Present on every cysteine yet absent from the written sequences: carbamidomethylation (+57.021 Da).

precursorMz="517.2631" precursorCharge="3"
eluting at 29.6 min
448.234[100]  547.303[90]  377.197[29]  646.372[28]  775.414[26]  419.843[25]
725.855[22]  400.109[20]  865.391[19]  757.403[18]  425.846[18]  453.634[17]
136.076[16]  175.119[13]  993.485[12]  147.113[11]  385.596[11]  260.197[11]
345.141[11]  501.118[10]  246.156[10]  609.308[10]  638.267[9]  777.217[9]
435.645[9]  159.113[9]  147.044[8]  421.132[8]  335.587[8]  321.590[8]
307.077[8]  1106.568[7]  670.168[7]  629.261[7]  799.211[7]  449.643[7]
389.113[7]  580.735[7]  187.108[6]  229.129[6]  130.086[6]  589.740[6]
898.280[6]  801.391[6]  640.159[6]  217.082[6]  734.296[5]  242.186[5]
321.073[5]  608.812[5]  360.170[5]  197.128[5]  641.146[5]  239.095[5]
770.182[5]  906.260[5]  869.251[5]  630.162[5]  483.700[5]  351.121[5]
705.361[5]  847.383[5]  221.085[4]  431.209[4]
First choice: VSEQLKCCS[+27.9949]GILK, good, 85%
Molecular formula: C64H112N18O22S2
Theoretical neutral mass: 1548.7640 Da
Share of listed intensity explained: 18%
Backbone bonds with an ion: 8 of 12
Source protein: Bromodomain-containing protein 4 (BRD4, O60885)
Protein's organism: Homo sapiens
Observed mass: 1548.767 Da
Residues whose order the peaks leave open: E3-Q4, C8-I11
Matched peaks: 130.086 = y1-NH3; 147.113 = y1; 159.113 = a2; 187.108 = b2; 242.186 = y2-H2O; 260.197 = y2; 580.735 = b10-NH3++; 608.812 = y10-H2O++; 609.308 = y10-NH3++; 705.361 = y6; 725.855 = y12++; 847.383 = y7-H2O; 865.391 = y7; 993.485 = y8; 1106.568 = y9

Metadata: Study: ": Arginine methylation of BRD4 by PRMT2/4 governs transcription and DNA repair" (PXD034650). Material from Homo sapiens was analysed. The study asks how PRMT2/4-mediated arginine methylation regulates BRD4 in transcription and DNA repair. Myc-BRD4 expressed in HEK293T cells was immunoprecipitated, gel-separated and digested to map arginine methylation sites by LC-MS/MS. Sample conditions: strain: HEK293T; material: Myc-BRD4 immunoprecipitate gel band; genotype: overexpression of Myc-BRD4. Digestion: trypsin. Peptides were fragmented with HCD and the spectra were recorded on Orbitrap Fusion Lumos.